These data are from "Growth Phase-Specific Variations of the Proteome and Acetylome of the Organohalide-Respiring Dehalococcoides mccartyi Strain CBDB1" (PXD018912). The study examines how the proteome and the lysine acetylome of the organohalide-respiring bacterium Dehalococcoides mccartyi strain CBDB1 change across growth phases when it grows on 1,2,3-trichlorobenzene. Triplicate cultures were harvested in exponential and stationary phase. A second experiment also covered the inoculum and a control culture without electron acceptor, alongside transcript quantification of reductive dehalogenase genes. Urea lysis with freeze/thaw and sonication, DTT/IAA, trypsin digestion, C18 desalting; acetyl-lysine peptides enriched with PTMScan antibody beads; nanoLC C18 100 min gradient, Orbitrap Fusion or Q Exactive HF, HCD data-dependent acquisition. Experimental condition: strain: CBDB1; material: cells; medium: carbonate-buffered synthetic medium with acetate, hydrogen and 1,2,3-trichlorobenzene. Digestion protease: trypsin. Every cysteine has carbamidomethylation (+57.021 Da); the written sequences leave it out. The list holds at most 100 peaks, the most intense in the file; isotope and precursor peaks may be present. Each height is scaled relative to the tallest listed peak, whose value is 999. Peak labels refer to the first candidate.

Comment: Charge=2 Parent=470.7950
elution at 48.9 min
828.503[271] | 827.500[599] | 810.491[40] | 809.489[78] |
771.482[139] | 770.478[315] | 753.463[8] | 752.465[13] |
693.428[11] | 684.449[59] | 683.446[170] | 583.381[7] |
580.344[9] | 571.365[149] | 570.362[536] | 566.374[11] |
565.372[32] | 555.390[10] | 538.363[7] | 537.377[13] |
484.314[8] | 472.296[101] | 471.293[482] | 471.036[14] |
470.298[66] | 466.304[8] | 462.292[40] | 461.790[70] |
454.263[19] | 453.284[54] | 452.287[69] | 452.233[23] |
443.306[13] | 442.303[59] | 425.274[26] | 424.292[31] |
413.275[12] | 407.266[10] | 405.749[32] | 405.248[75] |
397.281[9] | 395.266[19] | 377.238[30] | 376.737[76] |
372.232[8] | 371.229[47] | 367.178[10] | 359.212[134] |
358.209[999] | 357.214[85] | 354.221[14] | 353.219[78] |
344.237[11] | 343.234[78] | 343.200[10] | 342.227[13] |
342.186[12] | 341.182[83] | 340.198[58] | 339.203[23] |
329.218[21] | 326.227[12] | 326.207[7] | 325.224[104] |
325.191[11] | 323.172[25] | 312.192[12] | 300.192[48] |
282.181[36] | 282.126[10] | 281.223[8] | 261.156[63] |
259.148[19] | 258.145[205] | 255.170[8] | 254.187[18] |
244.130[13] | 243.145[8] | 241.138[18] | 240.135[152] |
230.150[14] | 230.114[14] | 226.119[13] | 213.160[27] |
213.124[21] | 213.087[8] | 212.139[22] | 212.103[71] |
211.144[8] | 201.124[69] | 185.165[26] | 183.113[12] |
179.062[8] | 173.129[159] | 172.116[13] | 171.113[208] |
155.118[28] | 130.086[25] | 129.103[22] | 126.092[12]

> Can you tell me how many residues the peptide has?
9 residues long.

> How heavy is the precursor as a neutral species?
Subtract 1.00728 from the m/z and multiply the result by 2: 939.575 Da.

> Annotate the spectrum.
261.16 is y2 +NK; 358.21 is y3 +P; 570.36 is y5 +VL; 683.45 is y6 +L; 342.23 is y6^2; 770.48 is y7 +S; 827.50 is y8 +G; 171.11 is b2 +LG; 258.15 is b3 +S; 371.23 is b4 +L; 583.38 is b6 +VL; 129.10 is y1-18; 130.09 is y1-17; 243.15 is y2-18; 244.13 is y2-17; 340.20 is y3-18; 341.18 is y3-17; 453.28 is y4-18; 454.26 is y4-17; 752.47 is y7-18; 376.74 is y7-18^2; 809.49 is y8-18; 405.25 is y8-18^2; 240.14 is b3-18; 353.22 is b4-18; 452.29 is b5-18; 565.37 is b6-18; 230.15 is a3; 343.23 is a4; 555.39 is a6; 461.79 is precursor-18^2; 173.13 is internal SL-28; 183.11 is internal SL-18; 185.17 is internal LV-28; 201.12 is internal SL; 211.14 is internal LP; 212.10 is internal PN; 213.16 is internal LV; 282.18 is internal SLV-18; 300.19 is internal SLV; 357.21 is internal GSLV; 413.28 is internal SLVL; 172.12 is b2 isotope; 241.14 is b3-18 isotope; 259.15 is b3 isotope; 342.19 is y3-17 isotope; 344.24 is a4 isotope; 354.22 is b4-18 isotope; 359.21 is y3 isotope; 372.23 is b4 isotope; 377.24 is y7-18^2 isotope; 405.75 is y8-18^2 isotope; 462.29 is precursor-18^2 isotope; 566.37 is b6-18 isotope; 571.37 is y5 isotope; 684.45 is y6 isotope; 753.46 is y7-18 isotope; 771.48 is y7 isotope; 810.49 is y8-18 isotope; 828.50 is y8 isotope

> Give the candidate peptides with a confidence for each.
LGSLVLPNK
Confidence: 99%

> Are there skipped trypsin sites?
Zero.